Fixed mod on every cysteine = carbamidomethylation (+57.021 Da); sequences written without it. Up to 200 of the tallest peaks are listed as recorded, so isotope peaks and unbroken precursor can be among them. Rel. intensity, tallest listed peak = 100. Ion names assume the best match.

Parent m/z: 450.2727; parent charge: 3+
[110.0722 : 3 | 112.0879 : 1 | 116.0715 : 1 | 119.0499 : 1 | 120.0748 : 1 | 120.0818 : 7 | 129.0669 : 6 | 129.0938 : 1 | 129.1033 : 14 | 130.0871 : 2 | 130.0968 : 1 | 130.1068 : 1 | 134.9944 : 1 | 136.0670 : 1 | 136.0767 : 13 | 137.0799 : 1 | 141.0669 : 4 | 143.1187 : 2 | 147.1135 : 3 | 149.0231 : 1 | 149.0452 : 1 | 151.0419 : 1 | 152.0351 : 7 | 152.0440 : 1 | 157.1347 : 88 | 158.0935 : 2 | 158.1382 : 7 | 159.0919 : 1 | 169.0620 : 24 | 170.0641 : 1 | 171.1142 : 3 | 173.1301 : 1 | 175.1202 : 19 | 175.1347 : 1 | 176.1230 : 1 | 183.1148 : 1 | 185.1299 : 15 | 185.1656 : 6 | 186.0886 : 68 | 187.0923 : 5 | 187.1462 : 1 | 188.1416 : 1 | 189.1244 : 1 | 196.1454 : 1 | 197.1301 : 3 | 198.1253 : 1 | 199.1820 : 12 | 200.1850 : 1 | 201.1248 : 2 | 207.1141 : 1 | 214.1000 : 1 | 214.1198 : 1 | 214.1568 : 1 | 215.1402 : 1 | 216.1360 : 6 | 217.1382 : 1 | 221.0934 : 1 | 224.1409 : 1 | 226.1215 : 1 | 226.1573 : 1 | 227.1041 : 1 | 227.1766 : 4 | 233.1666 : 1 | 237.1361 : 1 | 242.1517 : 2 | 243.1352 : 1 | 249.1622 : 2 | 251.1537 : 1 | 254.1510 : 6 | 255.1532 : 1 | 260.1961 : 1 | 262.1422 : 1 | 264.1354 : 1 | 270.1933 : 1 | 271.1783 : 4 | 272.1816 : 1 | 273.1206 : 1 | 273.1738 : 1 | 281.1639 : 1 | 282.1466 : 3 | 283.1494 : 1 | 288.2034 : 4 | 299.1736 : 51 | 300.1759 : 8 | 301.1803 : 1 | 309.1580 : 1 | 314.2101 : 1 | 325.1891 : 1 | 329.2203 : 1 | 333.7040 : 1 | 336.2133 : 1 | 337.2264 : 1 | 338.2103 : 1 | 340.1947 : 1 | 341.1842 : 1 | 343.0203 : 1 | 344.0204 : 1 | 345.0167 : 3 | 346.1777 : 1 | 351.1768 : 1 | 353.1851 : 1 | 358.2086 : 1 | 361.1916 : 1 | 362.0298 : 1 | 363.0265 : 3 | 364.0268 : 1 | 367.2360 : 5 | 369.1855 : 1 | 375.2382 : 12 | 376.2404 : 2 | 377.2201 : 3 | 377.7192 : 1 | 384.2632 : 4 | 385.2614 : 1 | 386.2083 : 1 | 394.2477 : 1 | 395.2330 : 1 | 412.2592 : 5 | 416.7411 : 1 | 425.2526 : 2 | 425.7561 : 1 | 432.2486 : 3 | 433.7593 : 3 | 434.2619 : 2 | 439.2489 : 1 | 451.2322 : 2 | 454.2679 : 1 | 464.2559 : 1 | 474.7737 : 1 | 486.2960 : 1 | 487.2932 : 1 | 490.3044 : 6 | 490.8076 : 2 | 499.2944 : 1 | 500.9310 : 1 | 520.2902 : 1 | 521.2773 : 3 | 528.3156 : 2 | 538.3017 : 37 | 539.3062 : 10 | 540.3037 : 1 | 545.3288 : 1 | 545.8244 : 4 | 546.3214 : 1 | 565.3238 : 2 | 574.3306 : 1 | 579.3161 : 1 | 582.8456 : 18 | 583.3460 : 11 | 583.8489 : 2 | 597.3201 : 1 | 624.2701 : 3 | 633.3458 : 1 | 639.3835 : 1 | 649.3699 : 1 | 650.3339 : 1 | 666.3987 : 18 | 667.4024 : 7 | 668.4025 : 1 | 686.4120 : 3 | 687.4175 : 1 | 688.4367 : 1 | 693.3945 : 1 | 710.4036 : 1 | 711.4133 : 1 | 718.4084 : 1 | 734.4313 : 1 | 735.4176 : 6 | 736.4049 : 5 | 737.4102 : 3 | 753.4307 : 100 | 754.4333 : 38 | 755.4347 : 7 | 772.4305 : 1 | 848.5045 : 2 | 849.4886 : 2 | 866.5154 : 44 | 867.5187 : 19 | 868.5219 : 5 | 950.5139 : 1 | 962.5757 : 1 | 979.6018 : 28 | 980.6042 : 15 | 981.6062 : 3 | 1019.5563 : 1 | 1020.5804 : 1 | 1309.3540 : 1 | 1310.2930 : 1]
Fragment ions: 175.1202 is y1 +R, 288.2034 is y2 +L, 375.2382 is y3 +S, 538.3017 is y4 +Y, 666.3987 is y5 +K, 333.7040 is y5(2+), 753.4307 is y6 +S, 377.2201 is y6(2+), 866.5154 is y7 +I, 433.7593 is y7(2+), 979.6018 is y8 +L, 490.3044 is y8(2+), 582.8456 is y10(2+) +GQ, 639.3835 is y11(2+) +L, 185.1299 is b2 +AL, 242.1517 is b3 +G, 158.0935 is y1-17, 270.1933 is y2-18, 271.1783 is y2-17, 358.2086 is y3-17, 520.2902 is y4-18, 521.2773 is y4-17, 649.3699 is y5-17, 325.1891 is y5-17(2+), 735.4176 is y6-18, 736.4049 is y6-17, 848.5045 is y7-18, 849.4886 is y7-17, 425.2526 is y7-17(2+), 962.5757 is y8-17, 545.3288 is y9-18(2+), 545.8244 is y9-17(2+), 574.3306 is y10-17(2+), 224.1409 is b3-18, 353.1851 is b4-17, 157.1347 is a2, 214.1568 is a3, 143.1187 is internal LG-28, 171.1142 is internal LG, 173.1301 is internal IS-28, 183.1148 is internal IS-18, 186.0886 is internal GQ, 188.1416 is internal SK-28, 198.1253 is internal SK-18, 199.1820 is internal LI-28, 201.1248 is internal IS, 216.1360 is internal SK, 227.1766 is internal LI, 299.1736 is internal LGQ, 314.2101 is internal LIS, 329.2203 is internal ISK, 412.2592 is internal LGQL, 112.0879 is imm. R-17, 136.0767 is imm. Y, 137.0799 is imm. Y isotope, 158.1382 is a2 isotope, 176.1230 is y1 isotope, 187.0923 is internal GQ isotope, 200.1850 is internal LI-28 isotope, 217.1382 is internal SK isotope, 272.1816 is y2-17 isotope, 300.1759 is internal LGQ isotope, 301.1803 is internal LGQ 2nd isotope, 376.2404 is y3 isotope, 377.7192 is y6(2+) isotope, 425.7561 is y7-17(2+) isotope, 434.2619 is y7(2+) isotope, 490.8076 is y8(2+) isotope, 539.3062 is y4 isotope, 546.3214 is y9-17(2+) isotope, 583.3460 is y10(2+) isotope, 583.8489 is y10(2+) 2nd isotope, 667.4024 is y5 isotope, 668.4025 is y5 2nd isotope, 737.4102 is y6-17 isotope, 754.4333 is y6 isotope, 755.4347 is y6 2nd isotope, 867.5187 is y7 isotope, 868.5219 is y7 2nd isotope, 980.6042 is y8 isotope, 981.6062 is y8 2nd isotope
Best match: ALGQLISKYSLR
Probability correct: 99%
Chemical formula: C61H105N17O17 | Calculated monoisotopic mass: 1347.7874 Da | Precursor mass error: +6.5 ppm | Intensity explained: 81% | Bonds covered: 11 of 11 | Source protein: GPI-anchor transamidase component PIGT (PIGT, Q969N2) | Residues: 72-83 | Species: Homo sapiens | Precursor neutral mass: 1347.796 Da | Order not fixed by the main ion series: none

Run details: Source organism: Homo sapiens. Protein cleavage by trypsin. Acquired with HCD fragmentation.